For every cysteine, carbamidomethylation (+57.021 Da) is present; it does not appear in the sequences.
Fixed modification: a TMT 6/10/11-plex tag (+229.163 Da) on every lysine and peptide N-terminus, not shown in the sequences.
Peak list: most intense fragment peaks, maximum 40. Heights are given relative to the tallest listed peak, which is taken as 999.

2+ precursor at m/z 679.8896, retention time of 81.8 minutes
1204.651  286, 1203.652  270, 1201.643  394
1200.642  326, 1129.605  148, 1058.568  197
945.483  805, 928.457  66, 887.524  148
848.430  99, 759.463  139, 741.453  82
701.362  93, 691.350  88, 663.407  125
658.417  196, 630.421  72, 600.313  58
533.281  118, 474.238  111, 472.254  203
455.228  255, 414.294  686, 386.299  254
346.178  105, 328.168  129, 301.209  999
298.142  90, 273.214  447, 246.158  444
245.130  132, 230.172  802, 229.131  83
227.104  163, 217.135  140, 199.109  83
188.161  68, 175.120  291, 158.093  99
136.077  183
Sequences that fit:
1. ALPFTQPEAR, probability 0.99
Modifications: only the fixed ones
Chemical formula: C59[13C]4H100N15[15N]O17
Backbone bonds with an ion: 8 of 9
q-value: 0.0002
Protein's organism: Desulfitobacterium hafniense
Order not shown by the fragments: P7-E8
Explained peaks: 175.120 is y1; 246.158 is y2; 472.254 is y4; 600.313 is y5; 701.362 is y6; 848.430 is y7; 945.483 is y8; 1058.568 is y9; 301.209 is b1; 414.294 is b2; 658.417 is b4; 759.463 is b5; 887.524 is b6; 158.093 is y1-NH3; 229.131 is y2-NH3; 455.228 is y4-NH3; 928.457 is y8-NH3; 741.453 is b5-H2O; 273.214 is a1; 386.299 is a2; 630.421 is a4; 199.109 is int PE-CO; 217.135 is int PF-CO; 227.104 is int PE; 245.130 is int PF; 298.142 is int PEA; 328.168 is int PFT-H2O; 346.178 is int PFT; 474.238 is int PFTQ; 230.172 is tag ion

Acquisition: The sample was obtained from Desulfitobacterium hafniense DCB-2. Recorded for this sample: strain: DCB-2; material: cells; extract: OFF-Gel peptide fraction; fraction: 07. Peptides were generated by digestion with trypsin. Spectra from Orbitrap Fusion Lumos, fragmentation method HCD.